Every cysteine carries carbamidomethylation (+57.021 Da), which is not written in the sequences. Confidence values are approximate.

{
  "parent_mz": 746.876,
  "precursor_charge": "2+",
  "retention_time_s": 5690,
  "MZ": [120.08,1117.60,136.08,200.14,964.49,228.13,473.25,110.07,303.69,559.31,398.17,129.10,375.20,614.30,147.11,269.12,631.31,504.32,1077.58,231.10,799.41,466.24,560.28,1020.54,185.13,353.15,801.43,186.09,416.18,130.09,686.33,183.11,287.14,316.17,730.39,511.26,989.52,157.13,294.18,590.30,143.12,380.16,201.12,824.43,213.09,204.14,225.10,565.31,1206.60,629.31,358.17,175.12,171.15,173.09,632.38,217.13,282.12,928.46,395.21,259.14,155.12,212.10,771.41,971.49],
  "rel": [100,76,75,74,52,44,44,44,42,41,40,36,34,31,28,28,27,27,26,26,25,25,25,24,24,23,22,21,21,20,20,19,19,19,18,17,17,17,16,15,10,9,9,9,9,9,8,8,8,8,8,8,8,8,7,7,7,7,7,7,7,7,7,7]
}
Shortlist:
  GGATEIYAVASHGLF (0.99)
Modified residues: none
Formula: C68H101N17O21
Calculated mass: 1491.7358 Da
Bonds covered: 9 of 14
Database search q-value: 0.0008
Source protein: Putative ribose-phosphate pyrophosphokinase 2 (prs2, Q8DU94)
Species: Streptococcus mutans
Neutral mass: 1491.737 Da
Specificity: one end was not made by the enzyme
Fragment annotation:
| m/z | ion |
|---|---|
| 473.25 | y4 |
| 560.28 | y5 |
| 631.31 | y6 |
| 730.39 | y7 |
| 801.43 | y8 |
| 964.49 | y9 |
| 1077.58 | y10 |
| 1206.60 | y11 |
| 186.09 | b3 |
| 287.14 | b4 |
| 416.18 | b5 |
| 269.12 | b4-H2O |
| 398.17 | b5-H2O |
| 511.26 | b6-H2O |
| 259.14 | a4 |
| 282.12 | SHG internal |
| 353.15 | ASHG internal |
| 395.21 | VASH internal |
| 110.07 | immonium H |
| 120.08 | immonium F |
| 136.08 | immonium Y |

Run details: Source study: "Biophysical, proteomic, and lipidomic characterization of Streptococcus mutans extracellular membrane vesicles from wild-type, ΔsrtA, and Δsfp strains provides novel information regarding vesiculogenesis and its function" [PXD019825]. The sample is from Streptococcus mutans serotype C. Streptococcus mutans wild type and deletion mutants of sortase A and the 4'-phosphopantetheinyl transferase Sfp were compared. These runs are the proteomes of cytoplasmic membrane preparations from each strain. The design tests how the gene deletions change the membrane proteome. Recorded for this sample: material: cytoplasmic membrane; medium: Terleckyj defined medium; genotype: wild type. Peptides were generated by digestion with trypsin. The mass spectrometer was Q Exactive HF.